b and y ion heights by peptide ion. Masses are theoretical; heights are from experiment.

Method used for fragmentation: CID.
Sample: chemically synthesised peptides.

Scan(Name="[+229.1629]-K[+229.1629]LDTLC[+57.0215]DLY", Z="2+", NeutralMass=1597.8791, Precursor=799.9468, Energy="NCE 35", moz=np.array([458.7970,515.3391,587.4281,595.3544,652.8679,700.5121,709.4099,815.5391,916.5868,1029.6709]), i=np.array([2,3,2,4,100,2,36,7,1,3]), label=["b(4)++","b(5)++","b(1)","b(6)++","b(7)++","b(2)","b(8)++","b(3)","b(4)","b(5)"])

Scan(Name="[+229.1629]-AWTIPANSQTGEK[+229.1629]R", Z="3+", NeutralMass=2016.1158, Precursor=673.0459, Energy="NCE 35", moz=np.array([266.6920,301.2073,331.2133,359.7241,410.2479,474.2772,487.2866,517.7932,532.3768,574.8147,588.3343,610.3333,658.8596,661.4194,701.4184,715.4017,718.4409,765.9255,819.4886,858.9651,869.5082,922.0093,947.5472,983.5512,1034.5792,1070.5833,1198.6418,1219.6592,1299.6895,1316.7120,1485.7535]), i=np.array([27,20,1,1,5,3,18,9,8,6,28,4,100,8,52,18,5,33,4,61,5,20,1,6,3,1,1,3,3,18,6]), label=["y(2)++","b(1)","y(3)++","y(4)++","y(5)++","y(6)++","b(2)","y(7)++","y(2)","y(8)++","b(3)","y(9)++","y(10)++","y(3)","b(4)","y(11)++","y(4)","y(12)++","y(5)","y(13)++","b(6)","b(13)++","y(6)","b(7)","y(7)","b(8)","b(9)","y(9)","b(10)","y(10)","b(12)"])

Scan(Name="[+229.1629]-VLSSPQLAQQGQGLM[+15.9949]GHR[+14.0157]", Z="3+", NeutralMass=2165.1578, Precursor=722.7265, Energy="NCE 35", moz=np.array([322.1709,326.1935,329.2386,350.6816,383.2150,414.7109,442.3227,443.2216,507.2509,529.3547,530.2504,571.2802,606.7988,616.3867,643.3344,663.3408,700.3559,713.4395,727.3701,775.8964,819.4125,828.4145,841.4981,862.9285,885.4360,919.4705,954.5822,989.5225,1013.4945,1025.6193,1141.5531,1153.6779,1212.5902,1281.7365,1325.6743,1338.7579,1466.8164]), i=np.array([2,6,8,3,18,3,18,15,8,20,36,13,21,74,16,18,64,4,3,13,10,21,100,7,88,12,50,59,46,67,28,30,14,8,2,3,5]), label=["y(5)++","y(2)","b(1)","y(6)++","y(3)","y(7)++","b(2)","y(8)++","y(9)++","b(3)","y(4)","y(10)++","y(11)++","b(4)","y(5)","y(12)++","y(6)","b(5)","y(13)++","y(14)++","y(15)++","y(7)","b(6)","y(16)++","y(8)","y(17)++","b(7)","b(17)++","y(9)","b(8)","y(10)","b(9)","y(11)","b(10)","y(12)","b(11)","b(12)"])

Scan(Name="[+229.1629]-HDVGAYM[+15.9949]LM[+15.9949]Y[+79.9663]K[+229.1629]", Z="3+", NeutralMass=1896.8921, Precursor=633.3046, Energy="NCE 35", moz=np.array([319.6766,355.1952,367.2291,376.2757,383.6740,436.7268,440.2161,482.2561,510.2445,513.7338,566.7866,581.3245,595.2654,619.3054,638.3459,640.3043,659.2947,708.8289,709.3831,761.8191,766.3408,872.4464,879.4249,1019.4818,1026.4602,1132.5658]), i=np.array([3,7,2,31,25,36,100,20,85,45,58,14,30,57,2,6,6,9,35,34,53,40,36,38,6,10]), label=["b(4)++","b(5)++","b(1)","y(1)","y(3)++","b(6)++","y(4)++","b(2)","b(7)++","y(5)++","b(8)++","b(3)","y(6)++","y(2)","b(4)","b(9)++","y(8)++","y(9)++","b(5)","b(10)++","y(3)","b(6)","y(4)","b(7)","y(5)","b(8)"])

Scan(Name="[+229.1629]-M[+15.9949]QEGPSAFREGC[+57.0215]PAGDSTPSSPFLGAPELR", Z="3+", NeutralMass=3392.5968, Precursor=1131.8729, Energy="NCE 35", moz=np.array([514.2984,634.3068,642.3569,882.4058,999.5622,1062.4698,1086.5942,1110.9962,1270.6790,1352.1453,1371.7267,1376.6309,1380.6559,1440.6602,1445.1772,1458.7587,1509.2065,1553.7078,1610.2499,1798.8970]), i=np.array([1,1,1,1,3,3,1,100,6,2,2,1,6,2,1,19,2,2,2,1]), label=["y(4)","b(3)","y(6)","b(14)++","y(9)","b(18)++","y(10)","b(19)++","y(12)","y(26)++","y(13)","b(24)++","y(27)++","b(26)++","y(28)++","y(14)","y(29)++","b(28)++","b(29)++","y(18)"])

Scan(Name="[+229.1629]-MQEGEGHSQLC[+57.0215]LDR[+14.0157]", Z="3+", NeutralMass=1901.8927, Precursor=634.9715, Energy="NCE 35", moz=np.array([189.1346,304.1616,361.2107,409.7131,417.2456,453.2291,489.2693,499.7318,521.7585,543.2478,550.2693,577.2762,607.2771,618.3119,643.3013,663.8191,675.3333,690.3604,707.8226,743.8345,771.8519,800.3765,804.3759,818.4189,857.8900,861.3974,905.4509,998.4563,1042.5099,1085.4883,1099.5312]), i=np.array([15,4,5,2,7,3,13,45,30,59,49,45,49,48,4,20,11,51,3,9,6,15,83,52,84,74,100,7,4,2,3]), label=["y(1)","y(2)","b(1)","y(6)++","y(3)","y(7)++","b(2)","b(7)++","y(8)++","b(8)++","y(9)++","y(4)","b(9)++","b(3)","y(11)++","b(10)++","b(4)","y(5)","y(12)++","b(11)++","y(13)++","b(12)++","b(5)","y(6)","b(13)++","b(6)","y(7)","b(7)","y(8)","b(8)","y(9)"])

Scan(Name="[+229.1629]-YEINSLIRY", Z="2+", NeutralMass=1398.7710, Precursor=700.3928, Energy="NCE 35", moz=np.array([338.1823,393.2336,451.2664,522.2761,564.3504,609.8558,635.3602,651.3824,749.4031,765.4254,836.4351,878.5094,949.5192,1007.5520,1062.6033]), i=np.array([4,17,4,52,9,100,17,9,22,17,30,48,57,39,35]), label=["y(2)","b(1)","y(3)","b(2)","y(4)","b(8)++","b(3)","y(5)","b(4)","y(6)","b(5)","y(7)","b(6)","y(8)","b(7)"])

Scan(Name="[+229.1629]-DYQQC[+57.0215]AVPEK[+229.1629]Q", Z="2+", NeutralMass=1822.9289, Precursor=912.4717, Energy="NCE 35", moz=np.array([345.1971,504.3343,508.2605,633.3769,636.3190,730.4297,764.3776,829.4981,839.4372,900.5352,924.4083,995.4454,1060.5658,1094.5138,1188.6244,1316.6830,1320.6091,1479.7463]), i=np.array([7,12,5,2,10,100,10,11,36,4,7,32,9,73,5,2,7,5]), label=["b(1)","y(2)","b(2)","y(3)","b(3)","y(4)","b(4)","y(5)","b(10)++","y(6)","b(5)","b(6)","y(7)","b(7)","y(8)","y(9)","b(9)","y(10)"])

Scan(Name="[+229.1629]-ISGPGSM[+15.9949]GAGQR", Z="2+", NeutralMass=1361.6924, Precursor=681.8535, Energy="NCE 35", moz=np.array([303.1775,343.2543,360.1990,390.1769,430.2863,431.2361,467.2140,487.3078,488.2576,510.7300,584.3605,635.2930,641.3820,722.3250,728.4140,779.3464,875.4494,876.3992,932.4709,933.4207,1003.5080,1020.4527,1060.5294,1188.5880]), i=np.array([1,61,9,1,34,6,5,27,14,3,7,21,100,5,19,4,9,26,6,30,20,78,5,22]), label=["y(2)","b(1)","y(3)","y(8)++","b(2)","y(4)","y(10)++","b(3)","y(5)","y(11)++","b(4)","y(6)","b(5)","y(7)","b(6)","y(8)","b(7)","y(9)","b(8)","y(10)","b(9)","y(11)","b(10)","b(11)"])